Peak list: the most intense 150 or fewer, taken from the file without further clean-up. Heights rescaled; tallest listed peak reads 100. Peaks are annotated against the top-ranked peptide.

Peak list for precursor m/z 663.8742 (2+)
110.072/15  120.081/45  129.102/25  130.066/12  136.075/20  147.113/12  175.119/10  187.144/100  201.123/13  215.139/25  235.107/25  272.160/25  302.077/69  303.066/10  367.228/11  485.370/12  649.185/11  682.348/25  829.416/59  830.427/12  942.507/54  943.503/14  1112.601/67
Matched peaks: {"120.08": "imm. F", "136.08": "imm. Y", "175.12": "y1", "187.14": "a2", "215.14": "b2", "235.11": "internal FS", "272.16": "b3", "367.23": "b4-H2O", "682.35": "y6", "829.42": "y7", "942.51": "y8", "943.50": "y8 M+1", "1112.60": "y10"}
Interpretation: TIGLLFSVASYR
Assignment confidence: very strong, 99%
Calculated monoisotopic mass: 1325.7343 Da
Cleavages seen: 6 of 11
Neutral mass: 1325.734 Da

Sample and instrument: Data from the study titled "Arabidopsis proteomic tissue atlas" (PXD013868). The sample originates from Arabidopsis thaliana. Conditions of this sample: strain: Columbia-0; genotype: wild type. The protease used was trypsin. Acquired on Q Exactive HF with HCD.